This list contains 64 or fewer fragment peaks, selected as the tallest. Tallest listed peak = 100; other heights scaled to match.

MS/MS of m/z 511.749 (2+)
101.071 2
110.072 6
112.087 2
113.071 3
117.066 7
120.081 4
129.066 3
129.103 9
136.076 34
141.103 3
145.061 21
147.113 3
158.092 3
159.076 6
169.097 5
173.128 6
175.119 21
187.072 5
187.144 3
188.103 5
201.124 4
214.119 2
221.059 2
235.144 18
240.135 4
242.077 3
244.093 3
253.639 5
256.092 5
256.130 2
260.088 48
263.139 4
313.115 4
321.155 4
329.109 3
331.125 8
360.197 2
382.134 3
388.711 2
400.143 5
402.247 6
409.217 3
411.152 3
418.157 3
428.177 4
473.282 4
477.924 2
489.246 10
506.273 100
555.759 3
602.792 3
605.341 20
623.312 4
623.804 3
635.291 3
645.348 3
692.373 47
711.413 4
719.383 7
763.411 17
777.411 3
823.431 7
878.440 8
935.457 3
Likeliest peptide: SGDASVPAYR
Conf.: 99%
Other possibilities: -
Mods: none; Formula: C43H67N13O16; Calculated mass: 1021.4829 Da; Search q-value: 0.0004; From protein: BAAT / Acyl-CoA thioester hydrolase C terminal family protein (C7S16_6416, A0AAW9CM40); Neutral mass: 1021.483 Da
Assigned peaks: 112.087 = imm. R-NH3, 117.066 = a2, 136.076 = imm. Y, 141.103 = int PA-CO, 145.061 = b2, 158.092 = y1-NH3, 159.076 = int AS, 169.097 = int PA, 175.119 = y1, 187.072 = int DA, 242.077 = b3-H2O, 244.093 = int GDA, 260.088 = b3, 313.115 = b4-H2O, 321.155 = y2-NH3, 331.125 = b4, 400.143 = b5-H2O, 409.217 = y3, 418.157 = b5, 489.246 = y4-NH3, 506.273 = y4, 605.341 = y5, 692.373 = y6, 763.411 = y7, 878.440 = y8, 935.457 = y9

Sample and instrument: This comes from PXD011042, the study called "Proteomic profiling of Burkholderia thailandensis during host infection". Organisms in this study: Homo sapiens and Burkholderia thailandensis. Protein cleavage by trypsin. What were the spectra measured on? Q Exactive.